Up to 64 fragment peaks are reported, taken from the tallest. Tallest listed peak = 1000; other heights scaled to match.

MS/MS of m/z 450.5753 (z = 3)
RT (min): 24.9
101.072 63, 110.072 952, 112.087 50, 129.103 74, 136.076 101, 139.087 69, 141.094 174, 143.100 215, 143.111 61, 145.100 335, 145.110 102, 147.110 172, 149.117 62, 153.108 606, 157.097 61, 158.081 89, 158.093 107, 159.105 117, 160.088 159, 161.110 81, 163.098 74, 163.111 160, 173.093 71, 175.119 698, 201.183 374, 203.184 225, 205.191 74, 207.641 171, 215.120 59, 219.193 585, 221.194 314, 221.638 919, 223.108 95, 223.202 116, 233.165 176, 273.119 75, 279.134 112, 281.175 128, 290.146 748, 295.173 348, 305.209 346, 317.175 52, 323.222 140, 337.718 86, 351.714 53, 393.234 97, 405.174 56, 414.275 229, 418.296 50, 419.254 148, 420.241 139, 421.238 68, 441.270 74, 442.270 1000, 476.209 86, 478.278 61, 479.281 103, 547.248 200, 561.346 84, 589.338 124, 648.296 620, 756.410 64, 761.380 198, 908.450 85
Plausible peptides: {"[iTRAQ8plex]-HFITAADDR": "99%"}
Mods: an iTRAQ 8-plex tag on the N-terminus
Molecular formula: C52[13C]7H92N17[15N]O18
Mass error: -0.1 ppm
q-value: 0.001
Stretches of unproven order: none
Fragment ions:
* 110.07 = imm(H)
* 112.09 = imm(R-NH3)
* 158.09 = y(1)-NH3
* 173.09 = int. TA
* 175.12 = y(1)
* 221.64 = b(1)++
* 273.12 = y(2)-NH3
* 290.15 = y(2)
* 295.17 = b(2)++
* 351.71 = b(3)++
* 393.23 = b(4)-H2O++
* 405.17 = y(3)
* 414.28 = a(1)
* 442.27 = b(1)
* 476.21 = y(4)
* 547.25 = y(5)
* 561.35 = a(2)
* 589.34 = b(2)
* 648.30 = y(6)
* 761.38 = y(7)
* 908.45 = y(8)

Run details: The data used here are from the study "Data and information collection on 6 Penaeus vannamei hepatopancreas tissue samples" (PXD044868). Sample organism: Penaeus vannamei. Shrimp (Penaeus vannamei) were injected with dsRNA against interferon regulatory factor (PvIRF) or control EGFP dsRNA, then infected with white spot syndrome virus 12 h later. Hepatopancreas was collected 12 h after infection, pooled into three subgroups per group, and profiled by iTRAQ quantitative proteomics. Recorded for this sample: material: hepatopancreas; treatment: white spot syndrome virus infection; time: 12 h post infection. Digestion: trypsin. The peptides were measured on Q Exactive HF.